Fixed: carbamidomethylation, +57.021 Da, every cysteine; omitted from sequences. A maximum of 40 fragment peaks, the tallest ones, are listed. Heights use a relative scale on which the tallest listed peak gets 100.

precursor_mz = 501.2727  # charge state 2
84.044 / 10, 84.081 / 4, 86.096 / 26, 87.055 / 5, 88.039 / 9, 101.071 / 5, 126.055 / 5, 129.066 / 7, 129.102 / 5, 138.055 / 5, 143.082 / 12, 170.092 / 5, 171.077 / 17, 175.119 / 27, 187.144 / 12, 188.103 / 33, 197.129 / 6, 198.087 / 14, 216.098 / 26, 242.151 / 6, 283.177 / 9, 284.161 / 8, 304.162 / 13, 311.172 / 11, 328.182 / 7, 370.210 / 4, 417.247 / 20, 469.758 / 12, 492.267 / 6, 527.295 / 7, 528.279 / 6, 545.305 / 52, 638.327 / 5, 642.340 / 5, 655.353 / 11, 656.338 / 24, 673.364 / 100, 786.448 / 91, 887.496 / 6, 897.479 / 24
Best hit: NTLQQLER
Confidence: 99%
PTMs: none
Intensity explained: 77%
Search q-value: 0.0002
Protein match: Protein TRIGALACTOSYLDIACYLGLYCEROL 1 (KIW84_056171, A0A9D4WXI2)
Taxon: Pisum sativum
Order not fixed by the main ion series: none
Fragment assignments:
mz,ion
175.12,y1
304.16,y2
417.25,y3
545.31,y4
673.36,y5
786.45,y6
887.50,y7
216.10,b2
527.30,y4-18
528.28,y4-17
655.35,y5-18
656.34,y5-17
328.18,y5-18^2+
198.09,b2-18
311.17,b3-18
87.06,a1
188.10,a2
492.27,parent-18^2+
242.15,int. LQ
370.21,int. LQQ
84.04,imm(E-18)
86.10,imm(L/I)
101.07,imm(Q)

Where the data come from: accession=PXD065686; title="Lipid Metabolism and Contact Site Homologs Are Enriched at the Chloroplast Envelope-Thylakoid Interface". The sample was taken from Lathyrus oleraceus. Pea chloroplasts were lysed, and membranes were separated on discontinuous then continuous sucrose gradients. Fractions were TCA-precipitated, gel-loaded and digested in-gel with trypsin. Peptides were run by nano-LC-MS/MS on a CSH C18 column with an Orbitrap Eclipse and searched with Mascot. Digestion was done with trypsin. Spectra from Orbitrap Eclipse.